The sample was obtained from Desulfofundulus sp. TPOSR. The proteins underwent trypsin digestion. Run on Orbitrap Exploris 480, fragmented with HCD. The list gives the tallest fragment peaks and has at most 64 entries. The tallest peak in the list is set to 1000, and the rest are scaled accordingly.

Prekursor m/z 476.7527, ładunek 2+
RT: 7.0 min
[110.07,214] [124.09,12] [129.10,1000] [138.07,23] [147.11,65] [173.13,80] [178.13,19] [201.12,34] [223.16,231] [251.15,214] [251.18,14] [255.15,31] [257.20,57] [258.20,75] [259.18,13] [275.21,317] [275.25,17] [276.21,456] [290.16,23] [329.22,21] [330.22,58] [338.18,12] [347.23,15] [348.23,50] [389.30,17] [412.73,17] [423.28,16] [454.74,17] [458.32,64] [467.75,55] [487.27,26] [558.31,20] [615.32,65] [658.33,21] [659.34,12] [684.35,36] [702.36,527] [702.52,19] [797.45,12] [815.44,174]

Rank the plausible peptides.
1) HLSGAGGTPR (confidence 0.99)

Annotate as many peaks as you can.
702.36 → y8
223.16 → a2
251.15 → b2
110.07 → H immonium
815.44 → y9
615.32 → y7
467.75 → prec-18(2+)
684.35 → y8-18
255.15 → y2-17
487.27 → y5
558.31 → y6
338.18 → b3